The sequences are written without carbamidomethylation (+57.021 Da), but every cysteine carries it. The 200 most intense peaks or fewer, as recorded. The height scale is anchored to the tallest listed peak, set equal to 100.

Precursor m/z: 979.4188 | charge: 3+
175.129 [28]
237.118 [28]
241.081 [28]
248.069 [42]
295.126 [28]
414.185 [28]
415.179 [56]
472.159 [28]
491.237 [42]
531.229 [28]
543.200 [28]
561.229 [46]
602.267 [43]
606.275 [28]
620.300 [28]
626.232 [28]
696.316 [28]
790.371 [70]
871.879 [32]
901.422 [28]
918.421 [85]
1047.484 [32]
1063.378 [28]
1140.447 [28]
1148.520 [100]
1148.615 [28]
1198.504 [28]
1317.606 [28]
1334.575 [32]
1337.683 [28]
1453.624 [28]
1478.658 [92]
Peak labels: 491.237 y4 | 790.371 y7 | 918.421 y8 | 1047.484 y9 | 1148.520 y10 | 1334.575 y11 | 1478.658 y13 | 871.879 y15^2 | 602.267 y5-17 | 472.159 b5-18 | 543.200 b6-18 | 1063.378 b10-18 | 248.069 SC internal
Peptide call: DDGTTASSCWIYTGSWTEQGNQMANR 90%
Modified residues: only the fixed ones
Elemental formula: C121H178N36O46S2
Monoisotopic mass: 2935.2137 Da
Mass error: +7.1 ppm
Explained intensity: 53%
Bond coverage: 8 of 25
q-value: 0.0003
Protein: Formate dehydrogenase, nitrate-inducible, major subunit (fdnG, P24183)
Residues: 728-753

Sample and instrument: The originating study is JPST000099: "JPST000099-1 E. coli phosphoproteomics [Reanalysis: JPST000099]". The material is from Escherichia coli. Experimental condition: extract: phosphopeptide enrichment. Digestion: trypsin. Data acquired on TripleTOF 5600.